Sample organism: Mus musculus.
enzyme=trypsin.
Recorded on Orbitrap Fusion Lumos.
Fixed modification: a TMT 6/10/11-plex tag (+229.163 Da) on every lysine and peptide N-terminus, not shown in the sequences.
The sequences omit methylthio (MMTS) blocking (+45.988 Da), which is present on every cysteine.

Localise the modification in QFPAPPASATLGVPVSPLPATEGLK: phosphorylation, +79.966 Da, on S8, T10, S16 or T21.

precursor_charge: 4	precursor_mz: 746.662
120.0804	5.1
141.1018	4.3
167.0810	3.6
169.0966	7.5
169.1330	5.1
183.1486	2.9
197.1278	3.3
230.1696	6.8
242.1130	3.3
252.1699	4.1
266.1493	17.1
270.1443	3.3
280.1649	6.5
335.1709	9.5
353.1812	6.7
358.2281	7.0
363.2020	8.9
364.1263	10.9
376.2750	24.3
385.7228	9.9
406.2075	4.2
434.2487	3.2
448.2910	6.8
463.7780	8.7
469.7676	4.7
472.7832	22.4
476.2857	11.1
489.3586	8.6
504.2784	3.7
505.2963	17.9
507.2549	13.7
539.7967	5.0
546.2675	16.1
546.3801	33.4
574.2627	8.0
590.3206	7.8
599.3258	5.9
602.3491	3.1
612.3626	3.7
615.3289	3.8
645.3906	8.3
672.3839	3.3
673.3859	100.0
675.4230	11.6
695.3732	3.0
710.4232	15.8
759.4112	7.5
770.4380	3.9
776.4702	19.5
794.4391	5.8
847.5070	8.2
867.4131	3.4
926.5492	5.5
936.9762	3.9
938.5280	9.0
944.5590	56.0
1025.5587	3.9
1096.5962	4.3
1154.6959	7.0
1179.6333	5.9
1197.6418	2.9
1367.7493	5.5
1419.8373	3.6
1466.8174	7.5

Result: site S16, QFPAPPASATLGVPVS[Phospho]PLPATEGLK. A modification at S16 accounts for y7++ at 472.7832, y5 at 776.4702 and y7 at 944.5590, whereas one at T21 does not. For y12++ at 759.4112, b12 at 1367.7493 and b13 at 1466.8174, S16 gives a match and placement on T10 gives none. Compatible with y12++ at 759.4112, b12 at 1367.7493 and b13 at 1466.8174: S16. Not compatible: S8.

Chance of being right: 0.99
Fragment matches: [(120.0804, "imm. F"), (141.1018, "internal PA-CO"), (169.0966, "internal PA"), (169.1330, "internal VP-CO"), (197.1278, "internal VP"), (230.1696, "tag ion"), (266.1493, "internal PAP"), (270.1443, "internal PAT"), (353.1812, "internal PPAS"), (358.2281, "b1"), (363.2020, "internal PAPP"), (364.1263, "internal PVS[Phospho]"), (376.2750, "y1"), (463.7780, "y7-H2O++"), (472.7832, "y7++"), (489.3586, "y2"), (505.2963, "b2"), (546.3801, "y3"), (574.2627, "internal PVS[Phospho]PL"), (602.3491, "b3"), (612.3626, "y10-H3PO4++"), (645.3906, "a4"), (673.3859, "b4"), (675.4230, "y4"), (710.4232, "y12-H3PO4++"), (759.4112, "y12++"), (770.4380, "b5"), (776.4702, "y5"), (847.5070, "y6"), (926.5492, "y7-H2O"), (938.5280, "b7"), (944.5590, "y7"), (1025.5587, "b8"), (1096.5962, "b9"), (1154.6959, "y9"), (1179.6333, "b10-H2O"), (1197.6418, "b10"), (1367.7493, "b12"), (1419.8373, "y12-H3PO4"), (1466.8174, "b13")]